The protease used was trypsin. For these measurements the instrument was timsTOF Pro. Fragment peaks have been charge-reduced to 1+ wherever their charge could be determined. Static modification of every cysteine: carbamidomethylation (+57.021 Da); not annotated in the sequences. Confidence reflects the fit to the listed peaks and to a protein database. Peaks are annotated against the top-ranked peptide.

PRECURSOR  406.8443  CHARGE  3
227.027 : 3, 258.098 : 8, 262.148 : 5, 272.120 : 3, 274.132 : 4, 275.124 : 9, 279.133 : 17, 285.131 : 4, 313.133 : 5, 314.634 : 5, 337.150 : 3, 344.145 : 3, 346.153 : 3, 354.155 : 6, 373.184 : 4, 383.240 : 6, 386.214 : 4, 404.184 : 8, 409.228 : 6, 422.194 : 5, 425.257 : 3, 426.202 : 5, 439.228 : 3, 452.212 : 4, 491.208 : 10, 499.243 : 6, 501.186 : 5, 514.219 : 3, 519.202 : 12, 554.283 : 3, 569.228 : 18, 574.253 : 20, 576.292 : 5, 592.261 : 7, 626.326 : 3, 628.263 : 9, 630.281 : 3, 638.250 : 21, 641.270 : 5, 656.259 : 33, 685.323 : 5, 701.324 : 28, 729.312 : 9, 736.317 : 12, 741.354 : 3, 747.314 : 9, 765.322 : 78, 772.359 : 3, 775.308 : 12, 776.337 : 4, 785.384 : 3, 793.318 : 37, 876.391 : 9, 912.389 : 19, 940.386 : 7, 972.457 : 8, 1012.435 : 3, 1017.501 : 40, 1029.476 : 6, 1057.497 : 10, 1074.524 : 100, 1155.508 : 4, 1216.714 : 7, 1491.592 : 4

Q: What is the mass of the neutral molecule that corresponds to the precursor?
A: 1217.511 Da, found by subtracting 1.00728 from the m/z and multiplying the difference by 3.

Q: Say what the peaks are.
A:
y2+ +PY: 279.133
y3+ +F: 426.202
b2+ +HH: 275.124
b3+ +F: 422.194
b4+ +M(+15.99): 569.228
b5+ +S: 656.259
b6+ +H: 793.318
b7+ +F: 940.386
b3-H2O+: 404.184
b5-CH4SO+: 592.261
b5-H2O+: 638.250
b6-H2O+: 775.308
b7-CH4SO+: 876.391
a5+: 628.263
a6+: 765.322
a7+: 912.389
internal HFM(+15.99)S: 519.202

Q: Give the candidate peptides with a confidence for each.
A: HHFM(+15.99)SHFPY
Estimated probability: 0.99

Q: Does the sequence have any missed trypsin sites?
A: Count: 0.

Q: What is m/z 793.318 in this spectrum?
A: For m/z 793.318, the assignment is b6+: the first 6 residues (HHFMSH), charge 1+.